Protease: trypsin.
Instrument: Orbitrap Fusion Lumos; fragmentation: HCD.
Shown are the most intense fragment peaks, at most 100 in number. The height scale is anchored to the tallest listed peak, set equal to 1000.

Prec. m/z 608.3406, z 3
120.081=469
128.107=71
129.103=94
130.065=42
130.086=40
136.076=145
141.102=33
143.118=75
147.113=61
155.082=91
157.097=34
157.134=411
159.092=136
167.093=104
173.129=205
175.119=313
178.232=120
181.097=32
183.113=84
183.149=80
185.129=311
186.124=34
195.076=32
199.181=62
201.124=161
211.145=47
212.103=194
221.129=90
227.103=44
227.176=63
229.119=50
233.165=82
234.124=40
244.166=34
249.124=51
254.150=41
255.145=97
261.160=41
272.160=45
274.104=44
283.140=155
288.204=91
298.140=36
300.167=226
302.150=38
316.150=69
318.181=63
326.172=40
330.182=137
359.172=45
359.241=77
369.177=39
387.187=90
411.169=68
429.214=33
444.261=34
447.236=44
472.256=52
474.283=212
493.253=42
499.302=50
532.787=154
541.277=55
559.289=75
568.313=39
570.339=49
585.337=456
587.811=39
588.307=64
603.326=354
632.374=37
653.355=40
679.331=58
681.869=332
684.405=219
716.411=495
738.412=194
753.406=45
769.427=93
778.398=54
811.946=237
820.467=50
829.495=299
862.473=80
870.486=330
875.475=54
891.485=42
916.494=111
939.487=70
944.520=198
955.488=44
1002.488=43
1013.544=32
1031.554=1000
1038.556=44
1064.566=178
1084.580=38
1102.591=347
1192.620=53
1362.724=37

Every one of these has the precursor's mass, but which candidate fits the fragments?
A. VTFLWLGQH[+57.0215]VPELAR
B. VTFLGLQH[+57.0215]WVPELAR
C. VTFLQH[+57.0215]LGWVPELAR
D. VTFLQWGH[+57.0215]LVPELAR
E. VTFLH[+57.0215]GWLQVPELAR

B, sequence VTFLGLQH[+57.0215]WVPELAR. How many b and y ions does each candidate match? 10 for A, 15 for B, 11 for C, 10 for D and 10 for E.

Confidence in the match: 0.90
Identified fragments: imm. F = 120.081 | imm. W = 159.092 | a2 = 173.129 | y1 = 175.119 | b2-H2O = 183.113 | b2 = 201.124 | internal FLG = 318.181 | internal VPE = 326.172 | b3-H2O = 330.182 | y3 = 359.241 | internal GLQH[+57.0215] = 493.253 | y8++ = 532.787 | y5-NH3 = 568.313 | y5 = 585.337 | y9-H2O++ = 587.811 | y9-NH3++ = 588.307 | y10++ = 653.355 | y11++ = 681.869 | y6 = 684.405 | y12++ = 738.412 | y13++ = 811.946 | y14++ = 862.473 | y7 = 870.486 | y8 = 1064.566 | y9 = 1192.620 | y11 = 1362.724